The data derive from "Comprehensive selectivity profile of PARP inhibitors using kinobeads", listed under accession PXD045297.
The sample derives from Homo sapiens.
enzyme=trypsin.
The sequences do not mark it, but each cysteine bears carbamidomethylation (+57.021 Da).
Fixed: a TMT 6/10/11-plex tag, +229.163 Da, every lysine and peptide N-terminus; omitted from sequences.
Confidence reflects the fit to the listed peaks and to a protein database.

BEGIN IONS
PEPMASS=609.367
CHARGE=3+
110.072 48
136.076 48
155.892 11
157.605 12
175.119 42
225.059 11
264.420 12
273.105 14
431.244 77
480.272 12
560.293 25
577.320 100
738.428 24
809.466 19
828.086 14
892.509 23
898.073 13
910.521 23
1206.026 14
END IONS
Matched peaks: [(110.072, "Imm-H"), (175.119, "y1"), (431.244, "b2"), (480.272, "y4"), (560.293, "y5-NH3"), (577.320, "y5"), (738.428, "b5"), (809.466, "b6"), (892.509, "b7-H2O"), (910.521, "b7")]
Match: SNPPLATILIPPHAR
Confidence: 99%
Monoisotopic mass: 1825.0777 Da; Share of listed intensity explained: 72%; Protein: Glycogen synthase kinase-3 beta (GSK3B, P49841); Species: Homo sapiens; Neutral mass: 1825.079 Da; Residues the ladder does not order: S1-N2, P3-L5, P12-A14